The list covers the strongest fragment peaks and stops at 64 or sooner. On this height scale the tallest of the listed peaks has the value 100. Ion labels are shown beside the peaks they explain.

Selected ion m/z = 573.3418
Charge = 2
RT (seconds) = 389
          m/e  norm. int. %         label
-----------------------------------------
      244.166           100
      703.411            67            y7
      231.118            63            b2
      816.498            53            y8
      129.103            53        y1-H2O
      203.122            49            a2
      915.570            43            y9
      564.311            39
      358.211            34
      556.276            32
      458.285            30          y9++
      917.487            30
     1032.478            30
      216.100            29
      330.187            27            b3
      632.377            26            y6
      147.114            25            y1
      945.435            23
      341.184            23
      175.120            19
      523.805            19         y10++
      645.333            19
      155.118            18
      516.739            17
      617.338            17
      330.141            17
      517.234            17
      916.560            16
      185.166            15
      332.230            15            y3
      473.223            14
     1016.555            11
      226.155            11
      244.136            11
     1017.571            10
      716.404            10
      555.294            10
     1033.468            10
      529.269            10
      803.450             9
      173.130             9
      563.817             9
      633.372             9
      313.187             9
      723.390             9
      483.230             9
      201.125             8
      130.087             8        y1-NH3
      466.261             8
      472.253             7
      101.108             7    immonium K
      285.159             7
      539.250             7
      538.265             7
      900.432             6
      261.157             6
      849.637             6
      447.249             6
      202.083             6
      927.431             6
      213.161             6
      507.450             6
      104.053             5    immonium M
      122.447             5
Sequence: VMVIAGKDKGK
Conf.: 0.99
PTMs: none
Elemental formula: C50H92N14O14S
Calculated monoisotopic mass: 1144.6638 Da
Share of listed intensity explained: 39%
Backbone bonds with an ion: 7 of 10
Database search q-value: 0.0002
Protein: Large ribosomal subunit protein uL24 (rplX, A0A4V0YR37)
Measured neutral mass: 1144.669 Da
Order not fixed by the main ion series: G6-D8, K9-G10
Probable co-eluting peptide: KVNSVAVNASR/2 at m/z 572.83, with y1 = 175.120 | y6 = 617.338 | y7 = 716.404 | y9 = 917.487 | y10 = 1016.555

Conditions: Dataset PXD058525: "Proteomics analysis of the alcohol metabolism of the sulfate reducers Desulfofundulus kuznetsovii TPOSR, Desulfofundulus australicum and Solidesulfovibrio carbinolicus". Experimental condition: material: cells; genotype: wild type; treatment: electron donor: ethanol; dose: 20 mM; medium: sulfate basal medium with cobalt and vitamin B12; time: mid-exponential phase. enzyme=trypsin. Spectra were recorded on Orbitrap Exploris 480 using HCD fragmentation.